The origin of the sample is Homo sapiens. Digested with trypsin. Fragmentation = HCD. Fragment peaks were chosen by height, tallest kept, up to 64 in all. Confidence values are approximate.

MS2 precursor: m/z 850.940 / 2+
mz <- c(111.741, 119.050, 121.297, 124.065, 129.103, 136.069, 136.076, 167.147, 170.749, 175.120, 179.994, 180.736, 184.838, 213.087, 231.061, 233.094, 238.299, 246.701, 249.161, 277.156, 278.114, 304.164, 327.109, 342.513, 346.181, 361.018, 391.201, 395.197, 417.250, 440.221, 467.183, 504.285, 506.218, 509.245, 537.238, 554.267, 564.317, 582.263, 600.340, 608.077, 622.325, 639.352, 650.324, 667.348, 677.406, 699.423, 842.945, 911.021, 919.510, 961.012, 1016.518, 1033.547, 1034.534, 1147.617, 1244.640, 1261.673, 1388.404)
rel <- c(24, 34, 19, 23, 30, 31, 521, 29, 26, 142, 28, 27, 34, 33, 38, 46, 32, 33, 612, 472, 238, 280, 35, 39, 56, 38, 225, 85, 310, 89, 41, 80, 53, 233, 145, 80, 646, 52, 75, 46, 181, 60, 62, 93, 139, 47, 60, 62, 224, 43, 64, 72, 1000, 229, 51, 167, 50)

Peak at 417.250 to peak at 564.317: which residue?
Spacing 147.067 -> phenylalanine (F), residue mass 147.068.

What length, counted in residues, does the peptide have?
13 residues.

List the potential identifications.
YLYNLN[Deamidated]NQIFIER
Estimated confidence: almost certain

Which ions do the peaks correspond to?
imm. Y at 136.076; y1 at 175.120; a2 at 249.161; b2 at 277.156; internal YN at 278.114; y2 at 304.164; internal LYN at 391.201; y3 at 417.250; b3 at 440.221; internal LYNL at 504.285; b4-NH3 at 537.238; b4 at 554.267; y4 at 564.317; y10-H2O^2+ at 622.325; a5 at 639.352; b5-NH3 at 650.324; b5 at 667.348; y5 at 677.406; y7 at 919.510; y8-H2O at 1016.518; y8 at 1034.534; y9 at 1147.617; y10-NH3 at 1244.640; y10 at 1261.673

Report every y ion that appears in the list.
y1, y2, y3, y4, y5, y7, y8, y9 and y10.

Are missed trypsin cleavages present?
None.

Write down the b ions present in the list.
b2, b3, b4 and b5.

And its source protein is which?
WASH complex subunit 4 (WASHC4, Q2M389), residues 796 to 808.